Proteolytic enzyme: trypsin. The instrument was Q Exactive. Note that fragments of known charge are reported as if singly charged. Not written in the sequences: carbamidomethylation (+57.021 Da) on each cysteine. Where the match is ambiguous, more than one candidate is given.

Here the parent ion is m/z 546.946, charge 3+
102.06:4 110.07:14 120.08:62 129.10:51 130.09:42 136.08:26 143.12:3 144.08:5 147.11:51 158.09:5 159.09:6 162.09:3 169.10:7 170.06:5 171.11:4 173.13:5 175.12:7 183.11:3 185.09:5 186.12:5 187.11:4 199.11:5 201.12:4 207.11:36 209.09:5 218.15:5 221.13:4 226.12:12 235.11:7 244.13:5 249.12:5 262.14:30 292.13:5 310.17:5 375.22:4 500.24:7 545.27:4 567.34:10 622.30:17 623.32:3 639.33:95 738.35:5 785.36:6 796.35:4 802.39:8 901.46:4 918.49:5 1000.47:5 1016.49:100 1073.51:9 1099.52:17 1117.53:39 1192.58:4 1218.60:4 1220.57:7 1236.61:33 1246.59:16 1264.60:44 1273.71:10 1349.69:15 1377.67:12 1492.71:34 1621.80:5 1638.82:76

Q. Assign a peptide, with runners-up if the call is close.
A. NRRPDYVDTFLDK (0.99)

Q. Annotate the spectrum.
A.
  120.08 imm(F)
  129.10 y1-H2O
  130.09 y1-NH3
  136.08 imm(Y)
  147.11 y1
  221.13 int. TF-CO
  244.13 y2-H2O
  249.12 int. TF
  262.14 y2
  375.22 y3
  622.30 b5-NH3
  639.33 b5
  738.35 b12-NH3 2+
  785.36 b6-NH3
  802.39 b6
  901.46 b7
  1016.49 b8
  1099.52 b9-H2O
  1117.53 b9
  1236.61 a10
  1246.59 b10-H2O
  1264.60 b10
  1349.69 a11
  1377.67 b11
  1492.71 b12
  1638.82 precursor

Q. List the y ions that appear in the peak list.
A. y1, y2 and y3.

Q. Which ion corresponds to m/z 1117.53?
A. That peak, m/z 1117.53, is b9: the first 9 residues (NRRPDYVDT), charge 1+.

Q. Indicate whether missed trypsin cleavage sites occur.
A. Missed cleavage count: 1; located after R2.

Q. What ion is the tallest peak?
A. The peak at m/z 1016.49 comes from b8, that is, the first 8 residues (NRRPDYVD), charge 1+.